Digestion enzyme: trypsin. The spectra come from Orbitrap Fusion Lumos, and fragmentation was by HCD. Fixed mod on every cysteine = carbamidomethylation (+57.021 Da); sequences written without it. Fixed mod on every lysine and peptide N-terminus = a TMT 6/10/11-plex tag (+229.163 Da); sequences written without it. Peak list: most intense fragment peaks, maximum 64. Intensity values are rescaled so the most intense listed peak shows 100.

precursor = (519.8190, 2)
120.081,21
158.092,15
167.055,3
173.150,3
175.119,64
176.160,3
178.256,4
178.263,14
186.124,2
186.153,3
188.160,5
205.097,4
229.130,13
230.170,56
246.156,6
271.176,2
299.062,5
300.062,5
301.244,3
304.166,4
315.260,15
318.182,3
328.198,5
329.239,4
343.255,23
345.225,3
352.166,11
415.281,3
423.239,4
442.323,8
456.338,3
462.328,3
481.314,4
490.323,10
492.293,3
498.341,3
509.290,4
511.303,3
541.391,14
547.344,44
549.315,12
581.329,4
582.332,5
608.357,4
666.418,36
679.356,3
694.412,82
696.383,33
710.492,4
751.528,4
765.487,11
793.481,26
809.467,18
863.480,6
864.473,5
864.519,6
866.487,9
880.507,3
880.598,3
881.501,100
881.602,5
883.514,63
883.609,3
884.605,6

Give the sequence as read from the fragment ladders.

The uncharged mass of the precursor at m/z 519.8190 (2+) is 1037.623 Da.

y-ion ladder, read starting at the C-terminus, from H2O plus a proton (19.018):
y1 175.119: +156.101 = R
y2 246.156: +71.037 = A
y3 345.225: +99.069 = V
y4 492.293: +147.068 = F
y5 549.315: +57.022 = G
y6 696.383: +147.068 = F
Last y -> MH+ (whole peptide): 342.25 = L/I with the terminal +229.16

From a start of one proton (1.007), the b ions read from the N-terminal end:
b1 343.255: +342.248 = L/I with the terminal +229.16
b2 490.323: +147.068 = F
b3 547.344: +57.021 = G
b4 694.412: +147.068 = F
b5 793.481: +99.069 = V
b6 864.519: +71.038 = A
What remains between the final b ion and the whole peptide (MH+, less water)? 156.10 = R

It matches LFGFVAR, which is 1037.622 Da by calculation. Note that the steps do not separate L from I.

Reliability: 99%
Labelled peaks:
- 175.119: y1
- 246.156: y2
- 345.225: y3
- 492.293: y4
- 549.315: y5
- 696.383: y6
- 343.255: b1
- 490.323: b2
- 547.344: b3
- 694.412: b4
- 793.481: b5
- 864.519: b6
- 158.092: y1-NH3
- 229.130: y2-NH3
- 328.198: y3-NH3
- 679.356: y6-NH3
- 315.260: a1
- 462.328: a2
- 666.418: a4
- 765.487: a5
- 511.303: precursor-NH3++
- 205.097: internal FG
- 304.166: internal GFV
- 318.182: internal FVA
- 352.166: internal FGF
- 120.081: imm F
- 230.170: tag ion